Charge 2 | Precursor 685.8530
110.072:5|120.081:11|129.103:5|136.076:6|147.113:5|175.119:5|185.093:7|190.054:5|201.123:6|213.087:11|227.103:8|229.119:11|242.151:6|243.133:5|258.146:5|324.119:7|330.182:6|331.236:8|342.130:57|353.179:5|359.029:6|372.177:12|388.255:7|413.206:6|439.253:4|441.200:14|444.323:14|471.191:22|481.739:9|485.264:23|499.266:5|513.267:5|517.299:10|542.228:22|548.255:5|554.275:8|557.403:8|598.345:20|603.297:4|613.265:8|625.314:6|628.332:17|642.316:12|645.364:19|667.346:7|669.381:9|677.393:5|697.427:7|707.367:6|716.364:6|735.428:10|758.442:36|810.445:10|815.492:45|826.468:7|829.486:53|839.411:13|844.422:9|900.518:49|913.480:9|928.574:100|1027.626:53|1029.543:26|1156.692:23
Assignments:
mz,ion
147.113,y1 +K
388.255,y3 +LQ
517.299,y4 +E
645.364,y5 +Q
758.442,y6 +L
829.486,y7 +A
900.518,y8 +A
471.191,b4
542.228,b5 +A
613.265,b6 +A
129.103,y1-H2O
258.146,y2-NH3
628.332,y5-NH3
Sequence: C(+39.99)VVEAALQELQK, 0.70

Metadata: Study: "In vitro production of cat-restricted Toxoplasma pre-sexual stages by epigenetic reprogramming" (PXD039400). The study's record names Homo sapiens and Toxoplasma gondii RH. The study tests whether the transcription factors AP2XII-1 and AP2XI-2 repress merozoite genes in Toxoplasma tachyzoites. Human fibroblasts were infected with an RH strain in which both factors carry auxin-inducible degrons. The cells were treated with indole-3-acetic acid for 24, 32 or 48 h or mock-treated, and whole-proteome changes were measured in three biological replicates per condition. Recorded for this sample: strain: RH AP2XII-1 mAID / AP2XI-2 mAID; material: infected human foreskin fibroblast cells; genotype: AP2XII-1 and AP2XI-2 conditional double knockdown (auxin-inducible degron); treatment: indole-3-acetic acid (AP2 depletion); time: 48 h; medium: DMEM with 10% fetal bovine serum. Digest: trypsin. Data acquired on Q Exactive HF.